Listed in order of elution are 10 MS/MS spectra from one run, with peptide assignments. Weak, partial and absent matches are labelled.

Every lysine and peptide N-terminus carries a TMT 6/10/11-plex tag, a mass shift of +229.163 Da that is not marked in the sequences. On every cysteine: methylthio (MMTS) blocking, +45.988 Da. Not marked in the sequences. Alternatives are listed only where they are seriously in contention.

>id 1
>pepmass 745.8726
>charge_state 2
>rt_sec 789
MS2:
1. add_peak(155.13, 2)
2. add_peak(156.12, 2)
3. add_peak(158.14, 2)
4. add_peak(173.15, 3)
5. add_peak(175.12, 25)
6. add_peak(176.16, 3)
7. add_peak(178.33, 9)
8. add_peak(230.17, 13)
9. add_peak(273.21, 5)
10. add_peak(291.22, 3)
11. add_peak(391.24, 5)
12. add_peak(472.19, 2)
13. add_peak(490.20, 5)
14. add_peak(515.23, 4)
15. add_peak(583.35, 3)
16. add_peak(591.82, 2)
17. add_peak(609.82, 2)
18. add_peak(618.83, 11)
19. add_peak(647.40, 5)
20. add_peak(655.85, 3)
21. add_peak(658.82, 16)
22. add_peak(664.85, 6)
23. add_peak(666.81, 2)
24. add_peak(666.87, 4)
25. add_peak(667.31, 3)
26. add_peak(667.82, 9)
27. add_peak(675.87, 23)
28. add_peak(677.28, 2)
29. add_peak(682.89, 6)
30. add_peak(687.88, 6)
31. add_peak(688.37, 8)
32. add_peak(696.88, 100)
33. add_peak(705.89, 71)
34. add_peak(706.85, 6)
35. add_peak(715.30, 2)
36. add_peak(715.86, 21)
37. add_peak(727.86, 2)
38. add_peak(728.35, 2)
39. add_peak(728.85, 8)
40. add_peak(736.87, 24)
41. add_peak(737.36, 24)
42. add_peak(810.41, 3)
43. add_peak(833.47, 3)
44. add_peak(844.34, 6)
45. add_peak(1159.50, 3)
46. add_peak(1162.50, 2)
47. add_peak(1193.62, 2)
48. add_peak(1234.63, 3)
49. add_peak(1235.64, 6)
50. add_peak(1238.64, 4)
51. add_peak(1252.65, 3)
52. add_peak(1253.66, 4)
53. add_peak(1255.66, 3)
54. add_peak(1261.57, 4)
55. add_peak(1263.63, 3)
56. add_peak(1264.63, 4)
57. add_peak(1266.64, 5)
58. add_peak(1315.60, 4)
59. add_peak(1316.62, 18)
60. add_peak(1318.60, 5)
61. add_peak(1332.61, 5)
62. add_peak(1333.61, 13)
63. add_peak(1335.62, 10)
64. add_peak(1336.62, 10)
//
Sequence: GY(ph)QGEKDR, probability 90%
Matched peaks: 175.12 is y1, 230.17 is cleaved tag, 647.40 is y3, 658.82 is b7++, 696.88 is precursor-H3PO4++, 715.30 is b4, 736.87 is precursor-H2O++, 737.36 is precursor-NH3++, 833.47 is y5, 844.34 is b5, 1316.62 is b7

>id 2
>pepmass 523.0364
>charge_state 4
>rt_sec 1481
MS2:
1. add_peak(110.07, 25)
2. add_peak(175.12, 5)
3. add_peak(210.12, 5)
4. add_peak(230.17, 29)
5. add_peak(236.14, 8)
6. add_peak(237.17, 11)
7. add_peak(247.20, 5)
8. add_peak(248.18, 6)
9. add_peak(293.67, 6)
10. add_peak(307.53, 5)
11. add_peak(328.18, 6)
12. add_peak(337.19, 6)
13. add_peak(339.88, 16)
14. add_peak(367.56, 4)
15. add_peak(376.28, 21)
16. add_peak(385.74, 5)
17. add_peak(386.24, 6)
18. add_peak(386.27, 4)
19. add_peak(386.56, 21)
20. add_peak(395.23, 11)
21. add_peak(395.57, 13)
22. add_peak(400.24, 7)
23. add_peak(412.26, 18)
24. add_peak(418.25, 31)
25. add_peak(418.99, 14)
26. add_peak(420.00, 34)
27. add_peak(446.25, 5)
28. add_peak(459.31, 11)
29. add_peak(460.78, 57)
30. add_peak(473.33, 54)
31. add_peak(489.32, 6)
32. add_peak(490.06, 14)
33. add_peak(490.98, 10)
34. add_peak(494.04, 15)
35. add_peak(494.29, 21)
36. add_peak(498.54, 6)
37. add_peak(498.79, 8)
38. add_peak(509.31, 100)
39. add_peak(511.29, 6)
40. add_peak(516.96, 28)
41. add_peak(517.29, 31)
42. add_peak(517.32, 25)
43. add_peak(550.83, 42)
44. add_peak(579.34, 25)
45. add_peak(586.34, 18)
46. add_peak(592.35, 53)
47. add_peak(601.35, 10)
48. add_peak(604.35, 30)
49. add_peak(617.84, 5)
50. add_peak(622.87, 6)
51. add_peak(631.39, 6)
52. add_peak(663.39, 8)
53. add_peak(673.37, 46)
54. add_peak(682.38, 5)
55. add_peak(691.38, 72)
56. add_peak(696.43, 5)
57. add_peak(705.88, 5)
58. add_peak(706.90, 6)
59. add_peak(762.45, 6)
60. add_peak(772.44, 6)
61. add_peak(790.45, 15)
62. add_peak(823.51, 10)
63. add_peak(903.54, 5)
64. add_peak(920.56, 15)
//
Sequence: TSVSSVTT(ph)PPPHGKR, probability 98%
Matched peaks: 110.07 is immonium H, 175.12 is y1, 230.17 is cleaved tag, 307.53 is y6+++, 339.88 is y7+++, 400.24 is b2-H2O, 412.26 is y5++, 418.25 is b2, 460.78 is y6++, 489.32 is a3, 498.54 is precursor-H3PO4++++, 498.79 is precursor-H3PO4++++ iso1, 509.31 is y7++, 517.32 is b3, 550.83 is y8-H3PO4++, 586.34 is b4-H2O, 601.35 is y9-H3PO4++, 604.35 is b4, 663.39 is a5, 673.37 is b5-H2O, 691.38 is b5, 762.45 is a6, 772.44 is b6-H2O, 790.45 is b6, 823.51 is y5, 903.54 is y6-NH3, 920.56 is y6

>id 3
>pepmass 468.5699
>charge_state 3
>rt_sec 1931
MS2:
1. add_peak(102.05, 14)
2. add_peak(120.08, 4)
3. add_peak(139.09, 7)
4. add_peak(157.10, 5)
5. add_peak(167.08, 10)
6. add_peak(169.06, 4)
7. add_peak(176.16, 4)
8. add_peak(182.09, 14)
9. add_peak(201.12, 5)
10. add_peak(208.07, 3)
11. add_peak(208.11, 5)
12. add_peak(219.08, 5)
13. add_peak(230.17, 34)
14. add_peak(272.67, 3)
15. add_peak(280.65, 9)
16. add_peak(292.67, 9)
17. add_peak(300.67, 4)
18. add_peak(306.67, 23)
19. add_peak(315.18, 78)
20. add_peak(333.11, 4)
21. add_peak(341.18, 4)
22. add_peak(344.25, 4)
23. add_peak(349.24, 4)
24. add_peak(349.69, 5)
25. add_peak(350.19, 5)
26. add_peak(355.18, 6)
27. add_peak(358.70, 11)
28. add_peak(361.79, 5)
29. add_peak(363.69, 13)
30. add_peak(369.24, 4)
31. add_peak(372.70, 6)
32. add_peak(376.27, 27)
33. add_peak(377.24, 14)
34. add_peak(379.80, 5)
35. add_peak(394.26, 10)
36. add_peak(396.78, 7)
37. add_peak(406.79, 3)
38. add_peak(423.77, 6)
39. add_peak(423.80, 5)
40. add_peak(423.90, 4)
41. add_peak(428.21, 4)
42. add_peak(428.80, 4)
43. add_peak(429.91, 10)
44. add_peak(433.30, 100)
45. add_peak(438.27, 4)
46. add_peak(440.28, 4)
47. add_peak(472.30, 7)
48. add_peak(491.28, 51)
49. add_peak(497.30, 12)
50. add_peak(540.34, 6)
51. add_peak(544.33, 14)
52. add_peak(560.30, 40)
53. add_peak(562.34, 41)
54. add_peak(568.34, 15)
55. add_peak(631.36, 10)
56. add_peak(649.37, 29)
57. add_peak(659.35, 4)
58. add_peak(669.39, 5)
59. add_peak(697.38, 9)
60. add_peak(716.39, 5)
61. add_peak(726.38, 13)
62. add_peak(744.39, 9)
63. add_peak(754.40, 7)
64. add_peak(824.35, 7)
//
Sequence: FNS(ph)PSEGK, probability 99%
Matched peaks: 102.05 is immonium E, 120.08 is immonium F, 230.17 is cleaved tag, 272.67 is y3-H2O++, 349.24 is a1, 376.27 is y1, 377.24 is b1, 433.30 is y2, 491.28 is b2, 544.33 is y3-H2O, 560.30 is b3-H3PO4, 562.34 is y3, 631.36 is y4-H2O, 649.37 is y4, 744.39 is b5-H3PO4, 824.35 is b5-H2O

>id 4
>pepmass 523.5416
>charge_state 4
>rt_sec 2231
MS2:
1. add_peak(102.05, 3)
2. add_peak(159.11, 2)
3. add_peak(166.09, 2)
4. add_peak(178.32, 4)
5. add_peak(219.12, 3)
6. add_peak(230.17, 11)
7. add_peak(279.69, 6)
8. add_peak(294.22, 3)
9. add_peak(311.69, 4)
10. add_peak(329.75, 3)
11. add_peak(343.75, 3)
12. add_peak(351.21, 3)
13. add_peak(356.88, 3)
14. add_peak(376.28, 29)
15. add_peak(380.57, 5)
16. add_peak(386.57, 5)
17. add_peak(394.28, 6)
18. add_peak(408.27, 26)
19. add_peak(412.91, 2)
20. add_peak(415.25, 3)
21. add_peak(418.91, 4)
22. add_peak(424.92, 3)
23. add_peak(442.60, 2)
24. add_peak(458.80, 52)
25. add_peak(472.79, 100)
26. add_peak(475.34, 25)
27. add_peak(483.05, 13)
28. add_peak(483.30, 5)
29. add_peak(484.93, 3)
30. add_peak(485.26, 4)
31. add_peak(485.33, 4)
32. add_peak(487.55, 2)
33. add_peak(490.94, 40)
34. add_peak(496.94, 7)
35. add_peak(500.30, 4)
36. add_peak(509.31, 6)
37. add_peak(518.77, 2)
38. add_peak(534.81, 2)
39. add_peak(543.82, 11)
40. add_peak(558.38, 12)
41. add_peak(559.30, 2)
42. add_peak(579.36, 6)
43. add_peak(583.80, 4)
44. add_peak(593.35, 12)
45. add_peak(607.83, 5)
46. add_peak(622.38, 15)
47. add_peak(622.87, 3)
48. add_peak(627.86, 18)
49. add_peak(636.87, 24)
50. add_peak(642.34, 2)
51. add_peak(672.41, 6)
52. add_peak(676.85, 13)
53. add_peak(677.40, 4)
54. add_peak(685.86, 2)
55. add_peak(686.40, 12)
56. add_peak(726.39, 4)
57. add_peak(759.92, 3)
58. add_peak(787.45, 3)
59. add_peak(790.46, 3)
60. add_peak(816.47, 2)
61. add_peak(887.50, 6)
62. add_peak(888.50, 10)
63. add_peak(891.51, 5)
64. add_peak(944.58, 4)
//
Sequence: NASGTKS(ph)VSVM(ox)VK, probability 70%; or NASGT(ph)KSVSVM(ox)VK, probability 20%
Positional isomers that this scan does not fully resolve.
Matched peaks under the best match: 230.17 is cleaved tag, 279.69 is y3-CH4SO++, 311.69 is y3++, 376.28 is y1, 415.25 is b2, 475.34 is y2, 500.30 is b6-H2O++, 509.31 is b6++, 543.82 is b7-H3PO4++, 558.38 is y3-CH4SO, 559.30 is b4, 583.80 is b7-H2O++, 593.35 is b8-H3PO4++, 622.38 is y3, 636.87 is b9-H3PO4++, 642.34 is b8++, 676.85 is b9-H2O++, 685.86 is b9++, 686.40 is b10-H3PO4++, 726.39 is b10-H2O++, 759.92 is b11-H3PO4++, 790.46 is y5-H2O

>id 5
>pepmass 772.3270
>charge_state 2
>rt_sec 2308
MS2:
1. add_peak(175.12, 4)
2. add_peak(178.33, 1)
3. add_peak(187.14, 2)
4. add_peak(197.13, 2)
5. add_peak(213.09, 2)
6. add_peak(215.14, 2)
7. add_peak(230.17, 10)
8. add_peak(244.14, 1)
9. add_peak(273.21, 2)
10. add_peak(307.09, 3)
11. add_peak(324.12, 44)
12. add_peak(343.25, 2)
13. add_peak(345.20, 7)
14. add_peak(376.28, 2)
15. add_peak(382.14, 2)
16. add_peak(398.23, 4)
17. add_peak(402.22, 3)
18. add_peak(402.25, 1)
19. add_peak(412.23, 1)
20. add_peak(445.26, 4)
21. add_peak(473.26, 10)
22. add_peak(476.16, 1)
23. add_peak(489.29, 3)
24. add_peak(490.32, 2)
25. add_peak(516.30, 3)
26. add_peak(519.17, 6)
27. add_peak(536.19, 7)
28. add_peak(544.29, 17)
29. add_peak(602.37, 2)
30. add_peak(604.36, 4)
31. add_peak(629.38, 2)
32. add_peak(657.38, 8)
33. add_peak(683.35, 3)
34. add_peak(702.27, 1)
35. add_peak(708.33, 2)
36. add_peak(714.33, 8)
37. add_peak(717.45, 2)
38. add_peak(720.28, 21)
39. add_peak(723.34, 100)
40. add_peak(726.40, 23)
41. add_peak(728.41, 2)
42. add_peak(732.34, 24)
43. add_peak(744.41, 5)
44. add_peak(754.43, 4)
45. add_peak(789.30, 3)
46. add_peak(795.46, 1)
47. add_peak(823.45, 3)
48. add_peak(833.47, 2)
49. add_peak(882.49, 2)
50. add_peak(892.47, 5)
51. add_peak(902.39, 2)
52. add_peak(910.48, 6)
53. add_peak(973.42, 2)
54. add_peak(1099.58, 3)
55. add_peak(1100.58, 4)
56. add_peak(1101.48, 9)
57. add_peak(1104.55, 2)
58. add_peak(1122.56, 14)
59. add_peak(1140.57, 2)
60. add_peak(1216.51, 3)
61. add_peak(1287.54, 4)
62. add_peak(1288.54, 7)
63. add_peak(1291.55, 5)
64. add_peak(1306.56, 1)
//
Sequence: DGAALS(ph)PSPDCR, probability 95%; or DGAALSPS(ph)PDCR, probability 5%
Positional isomers that this scan does not fully resolve.
Matched peaks under the best match: 175.12 is y1, 213.09 is PD internal, 230.17 is cleaved tag, 307.09 is y2-NH3, 324.12 is y2, 345.20 is b1, 402.22 is b2, 445.26 is a3, 473.26 is b3, 516.30 is a4, 519.17 is y4-NH3, 536.19 is y4, 544.29 is b4, 629.38 is a5, 657.38 is b5, 702.27 is y6-H2O, 720.28 is y6, 723.34 is precursor-H3PO4++, 726.40 is b6-H3PO4, 789.30 is y7-H3PO4, 823.45 is b7-H3PO4, 902.39 is y8-H3PO4, 910.48 is b8-H3PO4, 973.42 is y9-H3PO4, 1101.48 is y11-H3PO4, 1122.56 is b10-H3PO4

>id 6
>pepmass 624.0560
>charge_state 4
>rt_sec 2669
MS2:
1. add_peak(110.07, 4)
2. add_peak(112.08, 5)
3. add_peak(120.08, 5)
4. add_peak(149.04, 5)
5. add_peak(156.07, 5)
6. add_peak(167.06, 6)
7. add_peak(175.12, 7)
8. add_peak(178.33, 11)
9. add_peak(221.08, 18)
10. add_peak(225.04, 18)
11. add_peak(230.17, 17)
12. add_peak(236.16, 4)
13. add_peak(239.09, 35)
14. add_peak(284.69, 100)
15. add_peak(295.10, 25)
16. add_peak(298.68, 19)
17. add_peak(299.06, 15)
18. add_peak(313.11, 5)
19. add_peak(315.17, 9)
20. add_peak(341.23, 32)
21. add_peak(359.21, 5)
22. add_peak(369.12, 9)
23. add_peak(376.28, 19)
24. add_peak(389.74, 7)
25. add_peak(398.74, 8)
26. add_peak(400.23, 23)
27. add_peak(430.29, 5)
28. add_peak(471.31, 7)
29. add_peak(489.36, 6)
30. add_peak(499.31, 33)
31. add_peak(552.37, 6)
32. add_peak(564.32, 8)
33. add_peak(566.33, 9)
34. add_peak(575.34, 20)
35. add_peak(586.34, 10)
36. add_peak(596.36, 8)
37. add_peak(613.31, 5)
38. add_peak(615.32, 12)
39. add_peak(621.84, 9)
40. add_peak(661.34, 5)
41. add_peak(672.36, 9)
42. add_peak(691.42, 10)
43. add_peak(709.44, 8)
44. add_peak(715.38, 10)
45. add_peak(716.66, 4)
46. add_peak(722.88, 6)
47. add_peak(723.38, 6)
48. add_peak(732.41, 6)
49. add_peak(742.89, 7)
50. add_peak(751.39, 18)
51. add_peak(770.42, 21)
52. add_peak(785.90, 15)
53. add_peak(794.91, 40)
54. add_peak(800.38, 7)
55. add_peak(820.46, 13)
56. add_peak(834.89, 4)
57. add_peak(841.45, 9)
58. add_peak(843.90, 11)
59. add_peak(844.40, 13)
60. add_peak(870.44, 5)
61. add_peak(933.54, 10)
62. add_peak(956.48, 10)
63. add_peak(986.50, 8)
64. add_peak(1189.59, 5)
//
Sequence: SLS(ph)PLSGTTDTKAES(ph)PAGR, probability 90%; or SLS(ph)PLSGTTDT(ph)KAESPAGR, probability 5%
Positional isomers that this scan does not fully resolve.
Matched peaks under the best match: 175.12 is y1, 230.17 is cleaved tag, 400.23 is y4, 430.29 is b2, 499.31 is b3-H3PO4, 564.32 is y9-H3PO4++, 596.36 is b4-H3PO4, 613.31 is y9++, 621.84 is y10-H3PO4++, 672.36 is y11-H3PO4++, 709.44 is b5-H3PO4, 722.88 is y12-H3PO4++, 723.38 is y12-H3PO4++ iso1, 751.39 is y13-H3PO4++, 794.91 is y14-H3PO4++, 800.38 is y13++, 834.89 is y14-H2O++, 843.90 is y14++, 844.40 is y14++ iso1

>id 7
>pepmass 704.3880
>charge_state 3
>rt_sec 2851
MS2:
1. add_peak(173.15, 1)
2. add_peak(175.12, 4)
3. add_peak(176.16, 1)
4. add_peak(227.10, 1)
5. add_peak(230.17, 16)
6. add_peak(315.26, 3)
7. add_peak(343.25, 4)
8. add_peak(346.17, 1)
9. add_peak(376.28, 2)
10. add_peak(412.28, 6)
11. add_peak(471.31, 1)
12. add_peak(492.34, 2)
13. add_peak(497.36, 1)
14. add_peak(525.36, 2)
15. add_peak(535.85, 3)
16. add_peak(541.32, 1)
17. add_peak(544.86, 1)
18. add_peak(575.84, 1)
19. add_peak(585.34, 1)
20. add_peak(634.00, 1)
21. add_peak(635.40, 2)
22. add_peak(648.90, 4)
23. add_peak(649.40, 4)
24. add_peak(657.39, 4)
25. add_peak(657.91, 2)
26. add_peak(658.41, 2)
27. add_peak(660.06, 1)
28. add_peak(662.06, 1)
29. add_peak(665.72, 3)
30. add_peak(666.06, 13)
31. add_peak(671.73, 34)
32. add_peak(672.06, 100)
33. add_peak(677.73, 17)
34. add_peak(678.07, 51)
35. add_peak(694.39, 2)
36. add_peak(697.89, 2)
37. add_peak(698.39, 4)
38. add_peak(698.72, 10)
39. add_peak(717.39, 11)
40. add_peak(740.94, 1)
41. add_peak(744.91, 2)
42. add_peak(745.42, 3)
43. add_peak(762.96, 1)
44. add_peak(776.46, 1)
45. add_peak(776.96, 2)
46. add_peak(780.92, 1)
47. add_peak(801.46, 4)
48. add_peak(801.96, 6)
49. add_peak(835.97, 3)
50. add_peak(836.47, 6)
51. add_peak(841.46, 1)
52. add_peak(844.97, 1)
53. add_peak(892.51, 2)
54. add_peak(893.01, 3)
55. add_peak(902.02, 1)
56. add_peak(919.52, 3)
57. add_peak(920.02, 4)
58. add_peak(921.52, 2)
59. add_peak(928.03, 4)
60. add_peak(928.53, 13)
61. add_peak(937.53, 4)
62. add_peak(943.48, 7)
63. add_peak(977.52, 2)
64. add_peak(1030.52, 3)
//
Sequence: LS(ph)ITKSPEPSAVTSR, probability 99%
Matched peaks: 175.12 is y1, 230.17 is cleaved tag, 315.26 is a1, 343.25 is b1, 346.17 is y3-NH3, 412.28 is b2-H3PO4, 492.34 is b5-H3PO4++, 525.36 is b3-H3PO4, 535.85 is b6-H3PO4++, 541.32 is b5++, 575.84 is b6-H2O++, 648.90 is b8-H3PO4++, 649.40 is b8-H3PO4++ iso1, 671.73 is precursor-H3PO4+++, 694.39 is y11++, 697.89 is b8++, 698.39 is precursor-H2O+++, 698.72 is precursor-NH3+++, 717.39 is y7, 740.94 is b10-H3PO4++, 744.91 is y12++, 745.42 is y12++ iso1, 776.46 is b11-H3PO4++, 776.96 is b11-H3PO4++ iso1, 780.92 is b10-H2O++, 801.46 is y13++, 801.96 is y13++ iso1, 835.97 is y14-H3PO4++, 836.47 is y14-H3PO4++ iso1, 943.48 is y9, 1030.52 is y10

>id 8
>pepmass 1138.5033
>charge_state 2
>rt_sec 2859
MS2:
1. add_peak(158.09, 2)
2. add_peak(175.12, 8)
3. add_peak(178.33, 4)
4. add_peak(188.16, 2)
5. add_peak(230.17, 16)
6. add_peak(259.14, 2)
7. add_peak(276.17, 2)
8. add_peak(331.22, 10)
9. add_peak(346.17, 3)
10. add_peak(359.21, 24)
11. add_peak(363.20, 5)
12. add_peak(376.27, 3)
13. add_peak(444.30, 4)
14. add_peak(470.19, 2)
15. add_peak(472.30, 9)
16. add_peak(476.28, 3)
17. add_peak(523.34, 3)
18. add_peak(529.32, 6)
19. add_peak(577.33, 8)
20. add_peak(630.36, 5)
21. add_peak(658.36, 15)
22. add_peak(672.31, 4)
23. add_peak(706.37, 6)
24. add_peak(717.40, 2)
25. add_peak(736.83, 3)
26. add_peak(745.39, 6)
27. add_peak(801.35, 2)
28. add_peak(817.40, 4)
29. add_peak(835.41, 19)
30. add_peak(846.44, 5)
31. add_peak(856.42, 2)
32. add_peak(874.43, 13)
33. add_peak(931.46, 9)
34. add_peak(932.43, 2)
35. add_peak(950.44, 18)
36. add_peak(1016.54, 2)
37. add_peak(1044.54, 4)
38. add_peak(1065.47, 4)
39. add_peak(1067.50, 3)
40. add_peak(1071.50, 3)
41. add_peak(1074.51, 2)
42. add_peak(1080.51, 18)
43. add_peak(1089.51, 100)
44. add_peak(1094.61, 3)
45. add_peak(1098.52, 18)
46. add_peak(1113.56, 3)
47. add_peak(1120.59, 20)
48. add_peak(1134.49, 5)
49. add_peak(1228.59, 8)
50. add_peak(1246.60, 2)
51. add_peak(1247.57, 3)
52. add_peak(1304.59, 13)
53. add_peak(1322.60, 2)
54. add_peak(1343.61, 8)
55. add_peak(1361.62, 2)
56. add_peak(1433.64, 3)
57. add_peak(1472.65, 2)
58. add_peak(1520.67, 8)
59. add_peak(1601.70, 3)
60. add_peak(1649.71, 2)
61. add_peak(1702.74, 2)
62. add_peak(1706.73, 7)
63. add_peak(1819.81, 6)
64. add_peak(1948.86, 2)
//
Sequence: ELGESEGLS(ph)DDEETISTR, probability 99%
Matched peaks: 158.09 is y1-NH3, 175.12 is y1, 230.17 is cleaved tag, 259.14 is y2-NH3, 276.17 is y2, 331.22 is a1, 346.17 is y3-NH3, 359.21 is b1, 363.20 is y3, 444.30 is a2, 472.30 is b2, 476.28 is y4, 529.32 is b3, 577.33 is y5, 630.36 is a4, 658.36 is b4, 706.37 is y6, 717.40 is a5, 745.39 is b5, 817.40 is y7-H2O, 835.41 is y7, 846.44 is a6, 856.42 is b6-H2O, 874.43 is b6, 931.46 is b7, 932.43 is y8-H2O, 950.44 is y8, 1016.54 is a8, 1044.54 is b8, 1065.47 is y9, 1089.51 is precursor-H3PO4++, 1113.56 is b9-H3PO4, 1134.49 is y10-H3PO4, 1228.59 is b10-H3PO4, 1247.57 is y11-H3PO4, 1304.59 is y12-H3PO4, 1343.61 is b11-H3PO4, 1433.64 is y13-H3PO4, 1472.65 is b12-H3PO4, 1520.67 is y14-H3PO4, 1601.70 is b13-H3PO4, 1649.71 is y15-H3PO4, 1702.74 is b14-H3PO4, 1706.73 is y16-H3PO4, 1819.81 is y17-H3PO4

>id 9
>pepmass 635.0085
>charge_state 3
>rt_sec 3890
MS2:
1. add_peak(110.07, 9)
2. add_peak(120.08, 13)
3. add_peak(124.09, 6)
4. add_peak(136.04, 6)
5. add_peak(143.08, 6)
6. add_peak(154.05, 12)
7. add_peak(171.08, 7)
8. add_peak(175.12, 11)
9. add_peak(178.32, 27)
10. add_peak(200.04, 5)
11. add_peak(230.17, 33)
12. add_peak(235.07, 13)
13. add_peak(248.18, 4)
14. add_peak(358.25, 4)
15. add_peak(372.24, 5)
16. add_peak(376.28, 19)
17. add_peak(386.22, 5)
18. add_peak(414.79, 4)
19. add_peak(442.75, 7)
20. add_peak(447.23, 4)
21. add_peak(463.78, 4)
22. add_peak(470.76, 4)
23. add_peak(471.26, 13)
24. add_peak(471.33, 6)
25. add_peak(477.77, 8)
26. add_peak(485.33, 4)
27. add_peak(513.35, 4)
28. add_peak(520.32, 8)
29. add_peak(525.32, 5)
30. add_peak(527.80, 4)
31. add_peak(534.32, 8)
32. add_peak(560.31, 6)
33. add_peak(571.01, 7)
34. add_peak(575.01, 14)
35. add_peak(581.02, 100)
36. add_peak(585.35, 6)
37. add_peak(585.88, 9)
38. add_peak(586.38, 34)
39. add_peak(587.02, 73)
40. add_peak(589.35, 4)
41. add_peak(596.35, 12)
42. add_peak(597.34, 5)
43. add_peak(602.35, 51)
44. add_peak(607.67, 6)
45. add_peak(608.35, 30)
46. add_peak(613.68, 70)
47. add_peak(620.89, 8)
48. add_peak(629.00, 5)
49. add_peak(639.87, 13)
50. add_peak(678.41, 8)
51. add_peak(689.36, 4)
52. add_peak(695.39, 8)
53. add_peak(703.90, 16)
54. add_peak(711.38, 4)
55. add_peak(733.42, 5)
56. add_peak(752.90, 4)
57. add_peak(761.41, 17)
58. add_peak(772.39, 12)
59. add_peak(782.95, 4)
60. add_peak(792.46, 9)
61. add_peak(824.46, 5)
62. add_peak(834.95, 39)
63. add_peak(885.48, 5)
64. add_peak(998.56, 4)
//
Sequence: SS(ph)KLIM(ox)ELTGGGR, probability 50%; or S(ph)SKLIM(ox)ELTGGGR, probability 40%
Positional isomers that this scan does not fully resolve.
Matched peaks under the best match: 175.12 is y1, 230.17 is cleaved tag, 372.24 is b3-H3PO4++, 386.22 is b2-H3PO4, 447.23 is y5, 477.77 is b4++, 485.33 is b5-H3PO4++, 534.32 is b5++, 560.31 is y6, 602.35 is precursor-H3PO4+++, 613.68 is precursor-CH4SO+++, 629.00 is precursor-H2O+++, 689.36 is y7, 772.39 is y8-CH4SO, 885.48 is y9-CH4SO, 998.56 is y10-CH4SO

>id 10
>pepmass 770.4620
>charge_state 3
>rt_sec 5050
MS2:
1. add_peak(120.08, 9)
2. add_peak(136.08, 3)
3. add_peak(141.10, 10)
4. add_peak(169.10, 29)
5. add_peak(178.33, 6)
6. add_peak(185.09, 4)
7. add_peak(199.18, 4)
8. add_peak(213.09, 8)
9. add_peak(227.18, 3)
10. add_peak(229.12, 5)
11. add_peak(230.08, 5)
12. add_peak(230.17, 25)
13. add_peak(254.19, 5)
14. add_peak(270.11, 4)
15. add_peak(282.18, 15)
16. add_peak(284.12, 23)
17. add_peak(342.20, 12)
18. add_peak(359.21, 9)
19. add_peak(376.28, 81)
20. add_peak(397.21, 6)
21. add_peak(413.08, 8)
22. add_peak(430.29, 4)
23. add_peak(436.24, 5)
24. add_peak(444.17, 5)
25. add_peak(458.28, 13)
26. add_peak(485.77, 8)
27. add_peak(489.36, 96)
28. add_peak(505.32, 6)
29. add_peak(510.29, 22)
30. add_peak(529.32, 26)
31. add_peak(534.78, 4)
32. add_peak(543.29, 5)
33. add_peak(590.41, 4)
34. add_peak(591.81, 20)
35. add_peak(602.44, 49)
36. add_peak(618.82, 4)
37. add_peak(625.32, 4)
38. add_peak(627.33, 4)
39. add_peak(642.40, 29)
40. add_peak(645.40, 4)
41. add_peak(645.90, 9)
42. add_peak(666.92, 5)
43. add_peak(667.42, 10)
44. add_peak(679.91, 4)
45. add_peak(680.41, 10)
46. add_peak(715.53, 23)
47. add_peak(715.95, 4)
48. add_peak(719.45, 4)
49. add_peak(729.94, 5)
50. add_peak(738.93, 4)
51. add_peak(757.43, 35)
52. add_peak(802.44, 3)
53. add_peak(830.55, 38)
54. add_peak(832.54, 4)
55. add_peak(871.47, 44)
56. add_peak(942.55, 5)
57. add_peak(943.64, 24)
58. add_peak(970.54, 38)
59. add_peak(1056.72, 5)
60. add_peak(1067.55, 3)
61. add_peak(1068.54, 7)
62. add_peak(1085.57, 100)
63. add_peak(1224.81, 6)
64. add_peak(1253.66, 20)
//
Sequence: EVALDNVDPAILDLIIK, probability 99%
Matched peaks: 141.10 is PA-CO internal, 169.10 is PA internal, 185.09 is DP-CO internal, 199.18 is IL-CO internal, 213.09 is DP internal, 227.18 is IL internal, 229.12 is LD internal, 230.08 is DN internal, 230.17 is cleaved tag, 282.18 is PAI internal, 284.12 is DPA internal, 342.20 is ILD internal, 359.21 is b1, 376.28 is y1, 397.21 is DPAI internal, 430.29 is a2, 444.17 is DNVD internal, 458.28 is b2, 489.36 is y2, 510.29 is PAILD internal, 529.32 is b3, 602.44 is y3, 642.40 is b4, 715.53 is y4, 757.43 is b5, 830.55 is y5, 871.47 is b6, 942.55 is a7, 943.64 is y6, 970.54 is b7, 1056.72 is y7, 1067.55 is b8-H2O, 1068.54 is b8-NH3, 1085.57 is b8, 1224.81 is y9, 1253.66 is b10

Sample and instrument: Origin (species): Mus musculus. Sample details: strain: C57BL/6J; material: quadriceps muscle; extract: TiO2 phosphopeptide enrichment (acetyl-lysine flow-through); sex: female; mixed groups: young, aged, aged + Corylin, pooled reference. Cleaved with trypsin. Note that the instrument was Orbitrap Fusion Lumos.